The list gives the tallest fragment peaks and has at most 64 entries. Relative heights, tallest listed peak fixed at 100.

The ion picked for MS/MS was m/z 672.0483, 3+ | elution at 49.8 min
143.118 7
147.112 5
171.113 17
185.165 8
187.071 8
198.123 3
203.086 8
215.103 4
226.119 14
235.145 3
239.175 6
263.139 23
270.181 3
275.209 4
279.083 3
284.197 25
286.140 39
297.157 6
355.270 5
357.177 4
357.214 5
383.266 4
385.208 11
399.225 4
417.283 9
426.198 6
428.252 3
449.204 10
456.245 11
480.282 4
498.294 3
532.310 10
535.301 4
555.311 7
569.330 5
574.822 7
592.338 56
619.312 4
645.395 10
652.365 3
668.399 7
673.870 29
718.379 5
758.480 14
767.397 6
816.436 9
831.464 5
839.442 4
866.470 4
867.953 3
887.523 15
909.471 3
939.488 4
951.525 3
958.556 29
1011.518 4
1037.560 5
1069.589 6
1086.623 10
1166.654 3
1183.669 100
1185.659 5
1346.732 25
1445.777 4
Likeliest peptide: IGLVN[+0.9840]AVYPQAELLDAAKK
Est. probability: 0.99
Chemical formula: C92H152N22O28; Calculated mass: 2013.1146 Da; Mass error: +4.2 ppm; Explained intensity: 83%; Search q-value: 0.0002; Source protein: short-chain-enoyl-CoA hydratase (crt, B0M9N3); Protein positions: 173-191; Measured neutral mass: 2013.123 Da
Fragment ions: a2 143.118, y1 147.112, b2 171.113, internal N[+0.9840]A 187.071, internal PQ-CO 198.123, internal VN[+0.9840] 215.103, internal PQ 226.119, internal VY-CO 235.145, internal VY 263.139, internal GLV 270.181, y2 275.209, b3 284.197, internal VN[+0.9840]A 286.140, internal PQA 297.157, a4 355.270, b4 383.266, internal GLVN[+0.9840] 385.208, internal LVN[+0.9840]A 399.225, y4 417.283, internal PQAE 426.198, internal N[+0.9840]AVY 449.204, b5-H2O 480.282, b5 498.294, y5 532.310, y10-NH3(2+) 535.301, b6 569.330, y11(2+) 592.338, y6 645.395, internal PQAELL 652.365, b7 668.399, y12(2+) 673.870, y7 758.480, y15(2+) 816.436, b8 831.464, y8 887.523, y9 958.556, y10-NH3 1069.589, y10 1086.623, y11-NH3 1166.654, y11 1183.669, y12 1346.732

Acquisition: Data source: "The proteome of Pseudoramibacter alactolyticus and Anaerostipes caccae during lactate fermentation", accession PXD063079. The study's record names Anaerostipes caccae and Pseudoramibacter alactolyticus. Recorded for this sample: material: cells; time: mid-exponential phase. The proteins were cleaved with trypsin. Mass spectrometer: Q Exactive. Fragmentation method: HCD.